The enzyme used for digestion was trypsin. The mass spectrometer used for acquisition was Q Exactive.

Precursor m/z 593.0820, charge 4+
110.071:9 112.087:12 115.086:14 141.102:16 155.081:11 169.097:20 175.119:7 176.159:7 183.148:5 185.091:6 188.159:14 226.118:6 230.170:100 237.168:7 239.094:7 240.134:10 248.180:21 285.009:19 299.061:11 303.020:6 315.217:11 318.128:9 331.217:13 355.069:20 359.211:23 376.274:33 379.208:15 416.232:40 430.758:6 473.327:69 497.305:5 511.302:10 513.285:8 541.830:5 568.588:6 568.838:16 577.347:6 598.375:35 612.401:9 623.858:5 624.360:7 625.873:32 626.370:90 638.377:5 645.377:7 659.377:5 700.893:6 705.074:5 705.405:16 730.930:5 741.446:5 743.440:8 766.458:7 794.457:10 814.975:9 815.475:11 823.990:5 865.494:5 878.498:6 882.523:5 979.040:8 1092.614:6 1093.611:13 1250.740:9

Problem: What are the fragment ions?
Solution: y1 at 376.27; y2 at 473.33; y2²⁺ at 237.17; y3²⁺ at 315.22; b1 at 359.21; b2 at 416.23; b3 at 513.29; b4 at 626.37; b6 at 794.46; b7 at 865.49; b8²⁺ at 511.30; b11²⁺ at 623.86; b12²⁺ at 659.38; y3-NH3 at 612.40; y4-NH3 at 741.45; y8-H3PO4²⁺ at 541.83; y9-H3PO4²⁺ at 577.35; y10-H3PO4 at 1250.74; y10-H3PO4²⁺ at 625.87; b5-H2O at 705.41; b13-H3PO4²⁺ at 700.89; a1 at 331.22; a4 at 598.38; precursor-H3PO4⁴⁺ at 568.59; internal PA-CO at 141.10; internal GP at 155.08; internal PA at 169.10; internal PAG at 226.12; internal PAA at 240.13; immonium R-NH3 at 112.09; tag ion at 230.17; precursor-H3PO4⁴⁺ isotope at 568.84; b11²⁺ isotope at 624.36

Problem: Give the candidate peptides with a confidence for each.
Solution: [+229.1629]-EGPLPAARPAGAT[+79.9663]LERPK[+229.1629], almost certain

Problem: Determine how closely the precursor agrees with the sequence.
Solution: theoretical_mz=593.0831; error=-1.9 ppm.

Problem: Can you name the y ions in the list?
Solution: y1, y2 and y3.

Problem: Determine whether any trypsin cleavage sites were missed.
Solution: Count: 0.

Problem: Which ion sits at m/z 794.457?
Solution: What appears at m/z 794.457 is b6, namely the first 6 residues (EGPLPA), charge 1+.